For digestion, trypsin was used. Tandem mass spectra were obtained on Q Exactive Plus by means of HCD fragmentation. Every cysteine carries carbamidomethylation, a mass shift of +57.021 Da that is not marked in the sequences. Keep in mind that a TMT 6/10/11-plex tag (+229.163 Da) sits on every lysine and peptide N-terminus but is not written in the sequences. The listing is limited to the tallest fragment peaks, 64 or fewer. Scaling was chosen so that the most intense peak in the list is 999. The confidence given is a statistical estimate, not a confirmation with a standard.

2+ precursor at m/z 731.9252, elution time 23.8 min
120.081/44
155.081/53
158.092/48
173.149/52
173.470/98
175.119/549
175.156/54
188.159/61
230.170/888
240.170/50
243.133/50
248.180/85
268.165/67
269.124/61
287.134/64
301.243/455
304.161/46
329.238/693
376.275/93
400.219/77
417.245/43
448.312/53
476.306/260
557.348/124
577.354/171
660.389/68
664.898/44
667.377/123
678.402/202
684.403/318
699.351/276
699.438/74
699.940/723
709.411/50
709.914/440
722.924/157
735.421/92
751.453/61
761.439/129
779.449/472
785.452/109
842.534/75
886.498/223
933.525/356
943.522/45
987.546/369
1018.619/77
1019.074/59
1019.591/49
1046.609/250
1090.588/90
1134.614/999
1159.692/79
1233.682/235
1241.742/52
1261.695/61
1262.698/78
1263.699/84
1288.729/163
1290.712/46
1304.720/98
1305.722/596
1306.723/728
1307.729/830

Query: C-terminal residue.
Arginine, i.e. R.

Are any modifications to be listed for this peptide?
None to report.

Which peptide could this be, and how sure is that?
VFTTTPGIIER, 99%

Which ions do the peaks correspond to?
- y10, 1134.614
- whole tag, 230.170
- b1, 329.238
- y1, 175.119
- b5, 779.449
- a1, 301.243
- y9, 987.546
- b7, 933.525
- y6, 684.403
- b2, 476.306
- b8, 1046.609
- y8, 886.498
- b4, 678.402
- b3, 577.354
- b10, 1288.729
- parent-H2O(2+), 722.924
- b5-H2O, 761.439
- y6-NH3, 667.377
- y7, 785.452
- b9, 1159.692
- a8, 1018.619
- y3-NH3, 400.219
- b4-H2O, 660.389
- internal PGI, 268.165
- y2-NH3, 287.134
- a5, 751.453
- internal PG, 155.081
- a2, 448.312
- internal IE, 243.133
- y1-NH3, 158.092
- y2, 304.161
- imm(F), 120.081
- y3, 417.245

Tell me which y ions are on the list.
y1, y2, y3, y6, y7, y8, y9 and y10.

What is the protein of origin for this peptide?
Importin N-terminal domain-containing protein (CTHT_0048920, G0SB52, Chaetomium thermophilum), residues 163 to 173.

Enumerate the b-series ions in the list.
b1, b2, b3, b4, b5, b7, b8, b9 and b10.

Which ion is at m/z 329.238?
At m/z 329.238: b1, corresponding to the first residue (V), charge 1+.